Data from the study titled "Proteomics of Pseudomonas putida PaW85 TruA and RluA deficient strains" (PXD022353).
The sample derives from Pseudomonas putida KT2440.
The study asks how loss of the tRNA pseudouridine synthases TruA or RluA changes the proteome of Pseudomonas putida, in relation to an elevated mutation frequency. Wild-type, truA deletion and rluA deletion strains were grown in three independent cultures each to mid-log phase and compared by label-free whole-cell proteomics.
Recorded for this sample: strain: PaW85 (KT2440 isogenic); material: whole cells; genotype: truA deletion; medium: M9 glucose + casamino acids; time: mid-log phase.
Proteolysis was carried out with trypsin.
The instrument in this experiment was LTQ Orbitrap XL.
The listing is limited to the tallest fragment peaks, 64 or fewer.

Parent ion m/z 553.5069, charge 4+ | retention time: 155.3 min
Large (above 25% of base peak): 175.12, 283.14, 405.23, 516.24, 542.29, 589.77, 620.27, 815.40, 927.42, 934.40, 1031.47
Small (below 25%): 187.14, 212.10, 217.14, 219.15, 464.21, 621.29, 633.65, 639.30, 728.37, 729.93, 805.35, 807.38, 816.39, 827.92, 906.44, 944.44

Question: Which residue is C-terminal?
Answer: R, arginine.

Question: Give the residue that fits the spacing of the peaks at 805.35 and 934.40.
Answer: Between the peaks lies a gap of 129.05, matching glutamate (E), for which the residue mass is 129.04.

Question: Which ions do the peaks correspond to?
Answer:
y(1) +R 175.12
y(3) +MV 405.23
y(4) +H 542.29
y(5) +W 728.37
y(6) +S 815.40
y(7) +E 944.44
y(8) +S 1031.47
y(8)++ 516.24
y(9)++ +F 589.77
y(10)++ +V 639.30
y(15)++ 927.42
b(5) 620.27
b(7) +QG 805.35
b(8) +E 934.40
y(7)-NH3++ 464.21

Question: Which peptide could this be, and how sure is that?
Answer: NSRFDQGEVFSESWHMVR (confidence 0.99)

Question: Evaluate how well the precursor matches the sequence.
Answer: Expected m/z 553.5064; deviation +1.0 ppm.

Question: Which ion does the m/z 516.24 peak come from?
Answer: The signal at m/z 516.24 corresponds to y(8)++, namely the last 8 residues (SESWHMVR), charge 2+.

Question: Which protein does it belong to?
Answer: Tim44-like domain-containing protein (PP_5353, Q88C30), residues 250 to 267.

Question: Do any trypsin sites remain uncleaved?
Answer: n = 1; after R3.